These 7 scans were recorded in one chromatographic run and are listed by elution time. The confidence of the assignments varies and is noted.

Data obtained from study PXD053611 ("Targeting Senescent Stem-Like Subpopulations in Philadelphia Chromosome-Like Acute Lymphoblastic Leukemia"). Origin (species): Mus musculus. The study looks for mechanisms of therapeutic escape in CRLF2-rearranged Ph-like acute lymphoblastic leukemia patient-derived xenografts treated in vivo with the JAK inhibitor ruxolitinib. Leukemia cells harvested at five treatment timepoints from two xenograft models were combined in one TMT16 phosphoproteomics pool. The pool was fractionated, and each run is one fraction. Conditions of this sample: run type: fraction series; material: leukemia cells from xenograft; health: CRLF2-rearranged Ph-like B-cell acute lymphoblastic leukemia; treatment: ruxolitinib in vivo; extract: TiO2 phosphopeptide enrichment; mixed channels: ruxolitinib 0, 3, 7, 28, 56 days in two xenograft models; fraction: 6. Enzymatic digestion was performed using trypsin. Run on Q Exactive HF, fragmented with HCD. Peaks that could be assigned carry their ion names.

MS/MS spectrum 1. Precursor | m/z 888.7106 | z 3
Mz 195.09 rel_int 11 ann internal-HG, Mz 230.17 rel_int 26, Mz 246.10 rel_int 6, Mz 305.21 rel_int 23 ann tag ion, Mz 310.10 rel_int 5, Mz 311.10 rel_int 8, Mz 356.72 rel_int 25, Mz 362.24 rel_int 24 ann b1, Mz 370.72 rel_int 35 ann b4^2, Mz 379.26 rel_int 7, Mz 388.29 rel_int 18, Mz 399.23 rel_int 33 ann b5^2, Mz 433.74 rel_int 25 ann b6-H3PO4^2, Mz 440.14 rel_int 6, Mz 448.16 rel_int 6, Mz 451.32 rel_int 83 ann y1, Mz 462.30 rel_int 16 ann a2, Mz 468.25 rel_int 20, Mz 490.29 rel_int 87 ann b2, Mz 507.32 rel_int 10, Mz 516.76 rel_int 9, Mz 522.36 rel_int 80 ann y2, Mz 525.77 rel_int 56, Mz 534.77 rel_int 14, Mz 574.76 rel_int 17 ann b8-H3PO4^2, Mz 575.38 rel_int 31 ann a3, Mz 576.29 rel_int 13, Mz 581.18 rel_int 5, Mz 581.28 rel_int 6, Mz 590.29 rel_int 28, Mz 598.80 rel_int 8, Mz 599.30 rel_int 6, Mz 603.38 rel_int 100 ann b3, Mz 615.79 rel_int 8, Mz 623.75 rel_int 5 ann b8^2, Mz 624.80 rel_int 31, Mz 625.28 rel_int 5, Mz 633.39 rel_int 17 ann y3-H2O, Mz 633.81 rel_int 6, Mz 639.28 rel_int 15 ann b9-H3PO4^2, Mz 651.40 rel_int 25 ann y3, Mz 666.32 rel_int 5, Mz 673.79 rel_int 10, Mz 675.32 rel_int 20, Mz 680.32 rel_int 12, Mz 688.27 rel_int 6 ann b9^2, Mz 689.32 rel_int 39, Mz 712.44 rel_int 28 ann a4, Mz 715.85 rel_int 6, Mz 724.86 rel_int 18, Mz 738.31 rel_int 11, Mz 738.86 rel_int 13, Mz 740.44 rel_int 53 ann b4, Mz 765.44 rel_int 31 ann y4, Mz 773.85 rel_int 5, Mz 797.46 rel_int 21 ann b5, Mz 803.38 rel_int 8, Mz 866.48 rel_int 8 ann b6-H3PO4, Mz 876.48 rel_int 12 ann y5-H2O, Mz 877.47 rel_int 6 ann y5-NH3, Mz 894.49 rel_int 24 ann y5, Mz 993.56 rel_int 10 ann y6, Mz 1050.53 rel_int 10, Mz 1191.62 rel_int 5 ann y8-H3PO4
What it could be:
- (tmtpro)-GQLHGS(ph)S(ph)DES(ph)EVENEAK(tmtpro) [almost certain, 99%]

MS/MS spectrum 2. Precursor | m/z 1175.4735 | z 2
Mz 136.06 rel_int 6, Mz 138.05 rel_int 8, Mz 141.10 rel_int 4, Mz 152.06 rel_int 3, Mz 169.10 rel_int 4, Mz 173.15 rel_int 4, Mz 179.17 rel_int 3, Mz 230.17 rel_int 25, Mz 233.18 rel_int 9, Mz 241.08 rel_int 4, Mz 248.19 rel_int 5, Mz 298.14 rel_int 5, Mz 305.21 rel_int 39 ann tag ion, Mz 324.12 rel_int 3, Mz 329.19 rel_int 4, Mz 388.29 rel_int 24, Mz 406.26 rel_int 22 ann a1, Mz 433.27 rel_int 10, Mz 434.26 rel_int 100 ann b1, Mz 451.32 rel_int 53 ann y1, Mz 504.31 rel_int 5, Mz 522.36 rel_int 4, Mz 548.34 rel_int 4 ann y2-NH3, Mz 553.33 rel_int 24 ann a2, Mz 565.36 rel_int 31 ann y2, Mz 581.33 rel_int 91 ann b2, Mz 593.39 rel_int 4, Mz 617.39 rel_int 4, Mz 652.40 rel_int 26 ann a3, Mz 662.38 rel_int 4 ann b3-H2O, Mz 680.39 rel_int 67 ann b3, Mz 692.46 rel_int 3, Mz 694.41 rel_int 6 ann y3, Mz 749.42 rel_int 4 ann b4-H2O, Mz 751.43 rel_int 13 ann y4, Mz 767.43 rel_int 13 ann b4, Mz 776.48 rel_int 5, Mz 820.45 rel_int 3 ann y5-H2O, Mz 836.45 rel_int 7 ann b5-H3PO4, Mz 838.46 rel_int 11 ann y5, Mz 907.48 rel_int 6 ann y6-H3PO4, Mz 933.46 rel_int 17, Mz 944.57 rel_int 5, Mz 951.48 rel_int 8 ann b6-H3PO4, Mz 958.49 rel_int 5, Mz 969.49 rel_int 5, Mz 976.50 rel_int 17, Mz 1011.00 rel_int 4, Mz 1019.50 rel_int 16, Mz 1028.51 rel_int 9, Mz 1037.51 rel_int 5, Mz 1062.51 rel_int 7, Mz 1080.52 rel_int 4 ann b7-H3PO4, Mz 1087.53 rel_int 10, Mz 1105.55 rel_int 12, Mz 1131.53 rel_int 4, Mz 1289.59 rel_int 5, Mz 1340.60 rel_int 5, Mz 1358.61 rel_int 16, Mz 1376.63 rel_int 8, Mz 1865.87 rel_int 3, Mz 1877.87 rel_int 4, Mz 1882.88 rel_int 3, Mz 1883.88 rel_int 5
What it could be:
- (tmtpro)-EFVSS(ph)DES(ph)S(ph)SGENK(tmtpro) [highly likely, 90%]
- (tmtpro)-EFVSS(ph)DES(ph)SS(ph)GENK(tmtpro) [less likely, 5%]
The site of the modification is ambiguous.

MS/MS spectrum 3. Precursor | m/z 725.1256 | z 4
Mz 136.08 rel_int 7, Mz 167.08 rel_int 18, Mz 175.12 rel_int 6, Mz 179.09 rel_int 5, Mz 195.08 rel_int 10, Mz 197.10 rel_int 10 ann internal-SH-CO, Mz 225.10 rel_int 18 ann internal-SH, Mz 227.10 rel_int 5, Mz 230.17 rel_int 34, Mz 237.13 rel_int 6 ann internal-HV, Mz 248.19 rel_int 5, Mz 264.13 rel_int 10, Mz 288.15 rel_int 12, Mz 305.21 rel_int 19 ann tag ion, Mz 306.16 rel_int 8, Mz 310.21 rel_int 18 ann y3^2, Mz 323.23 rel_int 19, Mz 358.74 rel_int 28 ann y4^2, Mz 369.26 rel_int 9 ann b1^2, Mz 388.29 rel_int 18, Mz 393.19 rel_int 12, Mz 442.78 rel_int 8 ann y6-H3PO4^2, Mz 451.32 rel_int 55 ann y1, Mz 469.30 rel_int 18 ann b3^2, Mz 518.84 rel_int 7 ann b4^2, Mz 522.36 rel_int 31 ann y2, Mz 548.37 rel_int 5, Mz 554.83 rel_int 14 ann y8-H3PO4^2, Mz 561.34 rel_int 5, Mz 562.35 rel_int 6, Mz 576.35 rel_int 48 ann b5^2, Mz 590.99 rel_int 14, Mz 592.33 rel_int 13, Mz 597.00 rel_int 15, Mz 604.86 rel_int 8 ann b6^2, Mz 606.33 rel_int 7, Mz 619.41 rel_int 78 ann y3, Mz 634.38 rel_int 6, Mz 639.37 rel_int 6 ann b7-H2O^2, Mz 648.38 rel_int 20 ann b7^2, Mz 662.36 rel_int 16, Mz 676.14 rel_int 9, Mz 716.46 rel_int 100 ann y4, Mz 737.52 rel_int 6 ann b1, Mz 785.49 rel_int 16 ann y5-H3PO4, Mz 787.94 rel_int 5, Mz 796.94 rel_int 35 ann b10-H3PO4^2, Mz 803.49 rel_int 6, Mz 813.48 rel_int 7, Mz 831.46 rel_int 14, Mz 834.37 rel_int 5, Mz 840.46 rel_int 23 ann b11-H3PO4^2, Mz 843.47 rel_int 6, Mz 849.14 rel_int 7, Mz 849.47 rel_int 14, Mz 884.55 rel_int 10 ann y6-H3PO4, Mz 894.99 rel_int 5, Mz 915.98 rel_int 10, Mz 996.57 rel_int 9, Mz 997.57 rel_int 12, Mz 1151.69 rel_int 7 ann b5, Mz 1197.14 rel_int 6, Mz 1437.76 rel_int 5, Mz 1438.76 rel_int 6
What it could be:
- (tmtpro)-K(tmtpro)AEVDGSLS(ph)DSHVS(ph)PPAK(tmtpro) as its M+1 isotope [more likely than not, 75%]
- (tmtpro)-K(tmtpro)AEVDGS(ph)LSDSHVS(ph)PPAK(tmtpro) as its M+1 isotope [less likely, 20%]
The site of the modification is ambiguous.

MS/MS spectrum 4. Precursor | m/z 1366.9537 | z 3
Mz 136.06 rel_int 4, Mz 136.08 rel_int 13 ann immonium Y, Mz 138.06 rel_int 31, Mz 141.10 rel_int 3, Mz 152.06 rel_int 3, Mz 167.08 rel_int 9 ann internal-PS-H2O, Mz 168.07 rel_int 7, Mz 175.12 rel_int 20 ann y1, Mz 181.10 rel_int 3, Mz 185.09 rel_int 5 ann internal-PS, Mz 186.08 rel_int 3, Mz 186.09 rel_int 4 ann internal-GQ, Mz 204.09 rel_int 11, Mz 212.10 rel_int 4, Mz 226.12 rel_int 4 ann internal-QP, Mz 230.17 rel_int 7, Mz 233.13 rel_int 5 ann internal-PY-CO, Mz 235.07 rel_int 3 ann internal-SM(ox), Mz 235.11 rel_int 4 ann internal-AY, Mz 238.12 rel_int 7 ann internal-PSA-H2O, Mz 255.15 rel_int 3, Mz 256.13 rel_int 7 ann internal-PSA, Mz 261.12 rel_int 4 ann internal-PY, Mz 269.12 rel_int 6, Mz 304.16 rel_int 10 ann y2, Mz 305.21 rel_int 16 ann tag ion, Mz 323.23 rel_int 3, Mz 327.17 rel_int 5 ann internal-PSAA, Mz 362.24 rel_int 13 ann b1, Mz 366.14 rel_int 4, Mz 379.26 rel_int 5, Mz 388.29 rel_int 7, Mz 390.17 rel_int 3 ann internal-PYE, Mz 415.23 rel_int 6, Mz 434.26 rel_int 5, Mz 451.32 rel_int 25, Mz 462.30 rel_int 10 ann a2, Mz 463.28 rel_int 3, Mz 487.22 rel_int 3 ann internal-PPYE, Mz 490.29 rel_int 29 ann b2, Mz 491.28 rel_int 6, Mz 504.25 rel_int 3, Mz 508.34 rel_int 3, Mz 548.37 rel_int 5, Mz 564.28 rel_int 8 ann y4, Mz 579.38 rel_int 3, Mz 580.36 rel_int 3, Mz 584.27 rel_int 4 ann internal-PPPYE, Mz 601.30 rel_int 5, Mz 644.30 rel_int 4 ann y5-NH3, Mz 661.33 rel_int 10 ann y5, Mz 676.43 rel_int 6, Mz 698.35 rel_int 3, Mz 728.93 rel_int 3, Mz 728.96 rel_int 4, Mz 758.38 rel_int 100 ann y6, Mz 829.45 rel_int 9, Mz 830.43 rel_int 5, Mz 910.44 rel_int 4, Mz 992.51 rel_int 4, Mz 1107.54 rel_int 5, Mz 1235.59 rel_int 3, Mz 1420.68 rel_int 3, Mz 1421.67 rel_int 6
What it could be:
- (tmtpro)-GQPGSAYDGTGQPSAAYLSM(ox)SQGAVANANST(ph)PPPYER as its M+1 isotope [less likely, 15%]
- (tmtpro)-GQPGSAY(ph)DGTGQPSAAYLSM(ox)SQGAVANANSTPPPYER as its M+1 isotope [less likely, 5%]
- (tmtpro)-GQPGSAYDGTGQPSAAYLSM(ox)SQGAVANANS(ph)TPPPYER as its M+1 isotope [less likely, 5%]
The site of the modification is ambiguous.

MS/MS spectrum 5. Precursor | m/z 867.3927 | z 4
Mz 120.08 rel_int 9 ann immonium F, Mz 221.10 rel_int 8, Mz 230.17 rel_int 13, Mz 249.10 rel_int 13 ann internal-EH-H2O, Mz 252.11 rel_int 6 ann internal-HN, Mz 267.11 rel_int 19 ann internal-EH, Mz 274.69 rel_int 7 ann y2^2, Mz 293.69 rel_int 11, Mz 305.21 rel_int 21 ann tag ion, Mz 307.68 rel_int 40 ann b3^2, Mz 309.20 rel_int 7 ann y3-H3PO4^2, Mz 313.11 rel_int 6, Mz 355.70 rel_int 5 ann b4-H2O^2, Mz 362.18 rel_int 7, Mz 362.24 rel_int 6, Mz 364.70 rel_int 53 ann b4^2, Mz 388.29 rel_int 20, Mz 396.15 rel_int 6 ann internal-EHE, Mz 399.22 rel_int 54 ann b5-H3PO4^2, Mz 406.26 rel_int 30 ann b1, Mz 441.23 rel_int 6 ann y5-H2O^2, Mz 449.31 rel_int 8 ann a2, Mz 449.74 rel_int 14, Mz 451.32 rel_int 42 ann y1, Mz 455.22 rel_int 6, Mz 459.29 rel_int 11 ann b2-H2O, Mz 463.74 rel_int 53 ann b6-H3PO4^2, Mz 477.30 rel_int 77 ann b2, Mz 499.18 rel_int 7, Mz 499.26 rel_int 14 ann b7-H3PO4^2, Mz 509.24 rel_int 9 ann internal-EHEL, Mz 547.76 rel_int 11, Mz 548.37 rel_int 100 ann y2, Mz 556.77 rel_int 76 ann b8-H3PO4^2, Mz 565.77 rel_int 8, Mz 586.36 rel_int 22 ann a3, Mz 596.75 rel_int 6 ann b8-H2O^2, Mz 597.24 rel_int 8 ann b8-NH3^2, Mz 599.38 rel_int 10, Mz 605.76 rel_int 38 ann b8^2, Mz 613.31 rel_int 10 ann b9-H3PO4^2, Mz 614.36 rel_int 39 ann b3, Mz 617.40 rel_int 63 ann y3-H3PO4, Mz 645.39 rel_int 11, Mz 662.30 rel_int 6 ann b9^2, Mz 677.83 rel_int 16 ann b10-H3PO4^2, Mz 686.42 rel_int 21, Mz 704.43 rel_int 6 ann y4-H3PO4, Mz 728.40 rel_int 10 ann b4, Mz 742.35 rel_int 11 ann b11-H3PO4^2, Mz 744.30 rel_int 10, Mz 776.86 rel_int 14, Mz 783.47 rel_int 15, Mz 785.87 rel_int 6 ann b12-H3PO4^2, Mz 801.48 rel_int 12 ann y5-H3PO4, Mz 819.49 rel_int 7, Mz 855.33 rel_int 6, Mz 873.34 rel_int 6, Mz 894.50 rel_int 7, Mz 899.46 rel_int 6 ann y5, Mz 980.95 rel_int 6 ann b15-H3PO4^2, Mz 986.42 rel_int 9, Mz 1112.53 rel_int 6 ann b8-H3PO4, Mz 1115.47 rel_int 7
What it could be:
- (tmtpro)-TAHNS(ph)EADLEESFNEHELEPSS(ph)PK(tmtpro) as its M+1 isotope [almost certain, 98%]

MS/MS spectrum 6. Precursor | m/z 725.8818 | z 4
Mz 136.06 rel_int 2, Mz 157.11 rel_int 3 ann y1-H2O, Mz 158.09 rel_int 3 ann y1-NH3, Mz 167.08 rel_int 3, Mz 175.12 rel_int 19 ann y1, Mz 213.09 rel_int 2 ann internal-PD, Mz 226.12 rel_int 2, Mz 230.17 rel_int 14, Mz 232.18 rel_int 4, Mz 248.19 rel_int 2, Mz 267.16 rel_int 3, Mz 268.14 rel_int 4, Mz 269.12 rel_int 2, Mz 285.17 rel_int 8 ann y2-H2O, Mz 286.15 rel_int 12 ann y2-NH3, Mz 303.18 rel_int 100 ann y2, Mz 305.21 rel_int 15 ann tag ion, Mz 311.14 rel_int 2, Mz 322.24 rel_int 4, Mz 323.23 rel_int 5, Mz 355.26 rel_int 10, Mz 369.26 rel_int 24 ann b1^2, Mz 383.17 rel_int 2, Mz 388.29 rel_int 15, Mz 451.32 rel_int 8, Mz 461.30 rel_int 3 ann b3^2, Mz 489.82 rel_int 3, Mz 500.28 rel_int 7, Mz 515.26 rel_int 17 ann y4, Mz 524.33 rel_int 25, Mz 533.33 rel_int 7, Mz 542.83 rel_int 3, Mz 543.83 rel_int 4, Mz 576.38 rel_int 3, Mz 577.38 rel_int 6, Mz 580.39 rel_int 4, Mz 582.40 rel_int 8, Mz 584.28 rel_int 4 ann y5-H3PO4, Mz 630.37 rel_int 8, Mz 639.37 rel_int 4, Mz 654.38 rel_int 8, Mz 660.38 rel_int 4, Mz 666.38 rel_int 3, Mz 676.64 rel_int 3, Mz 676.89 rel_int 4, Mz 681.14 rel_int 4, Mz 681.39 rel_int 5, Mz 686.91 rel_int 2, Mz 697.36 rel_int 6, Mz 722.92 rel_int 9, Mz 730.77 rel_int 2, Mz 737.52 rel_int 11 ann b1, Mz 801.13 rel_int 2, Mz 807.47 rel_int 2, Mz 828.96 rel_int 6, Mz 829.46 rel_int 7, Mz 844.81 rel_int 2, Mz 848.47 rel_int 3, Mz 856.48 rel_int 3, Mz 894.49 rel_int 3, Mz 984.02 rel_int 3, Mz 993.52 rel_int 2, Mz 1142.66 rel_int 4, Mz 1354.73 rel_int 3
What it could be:
- (tmtpro)-K(tmtpro)PSSS(ph)PDLWK(tmtpro)VS(ph)PDQR as its M+1 isotope [about even, 45%]
- (tmtpro)-K(tmtpro)PSS(ph)SPDLWK(tmtpro)VS(ph)PDQR as its M+1 isotope [less likely, 15%]
- (tmtpro)-K(tmtpro)PSS(ph)S(ph)PDLWK(tmtpro)VSPDQR as its M+1 isotope [less likely, 15%]
The site of the modification is ambiguous.

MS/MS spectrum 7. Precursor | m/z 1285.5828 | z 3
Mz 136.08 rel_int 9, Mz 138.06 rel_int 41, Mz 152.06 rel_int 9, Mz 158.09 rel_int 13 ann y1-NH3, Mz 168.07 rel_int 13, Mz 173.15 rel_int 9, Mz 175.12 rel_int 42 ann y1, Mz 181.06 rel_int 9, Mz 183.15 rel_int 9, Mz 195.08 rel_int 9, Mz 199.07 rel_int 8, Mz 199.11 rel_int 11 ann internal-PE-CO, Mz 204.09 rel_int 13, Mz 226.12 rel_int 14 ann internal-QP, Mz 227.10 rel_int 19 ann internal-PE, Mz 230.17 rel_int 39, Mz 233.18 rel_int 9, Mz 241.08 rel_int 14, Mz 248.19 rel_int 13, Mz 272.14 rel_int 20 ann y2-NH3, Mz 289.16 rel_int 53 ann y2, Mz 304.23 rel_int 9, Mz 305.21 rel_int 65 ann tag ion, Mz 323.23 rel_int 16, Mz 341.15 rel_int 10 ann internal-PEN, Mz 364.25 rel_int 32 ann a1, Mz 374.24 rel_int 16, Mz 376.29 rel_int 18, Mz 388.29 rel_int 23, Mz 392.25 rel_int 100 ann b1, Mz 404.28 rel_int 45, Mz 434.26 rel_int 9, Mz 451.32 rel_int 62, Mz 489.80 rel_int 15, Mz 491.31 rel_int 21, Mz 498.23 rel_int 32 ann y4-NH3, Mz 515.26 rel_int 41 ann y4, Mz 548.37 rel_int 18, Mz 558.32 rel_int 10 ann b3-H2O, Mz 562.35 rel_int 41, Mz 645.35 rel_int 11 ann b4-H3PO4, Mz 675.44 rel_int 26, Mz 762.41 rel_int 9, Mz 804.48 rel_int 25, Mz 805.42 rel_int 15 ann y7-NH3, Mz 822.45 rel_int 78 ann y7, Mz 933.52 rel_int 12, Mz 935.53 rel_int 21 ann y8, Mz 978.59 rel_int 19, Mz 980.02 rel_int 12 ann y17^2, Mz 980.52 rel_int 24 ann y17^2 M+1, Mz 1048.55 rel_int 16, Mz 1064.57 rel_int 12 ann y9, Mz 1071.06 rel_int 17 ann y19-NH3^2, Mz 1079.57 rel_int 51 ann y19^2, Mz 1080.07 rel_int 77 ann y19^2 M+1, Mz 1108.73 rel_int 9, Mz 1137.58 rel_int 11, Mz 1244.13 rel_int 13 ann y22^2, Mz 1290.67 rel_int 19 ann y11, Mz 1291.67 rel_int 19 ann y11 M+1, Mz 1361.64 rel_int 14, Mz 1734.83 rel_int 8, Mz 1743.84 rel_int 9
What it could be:
- (tmtpro)-SPSS(ph)ES(ph)EAEN(deam)VDAQPQSTVRPEEIPPIPENR [about even, 60%]
- (tmtpro)-SPSS(ph)ES(ph)EAENVDAQ(deam)PQSTVRPEEIPPIPENR [less likely, 10%]
- (tmtpro)-SPSS(ph)ES(ph)EAENVDAQPQ(deam)STVRPEEIPPIPENR [less likely, 10%]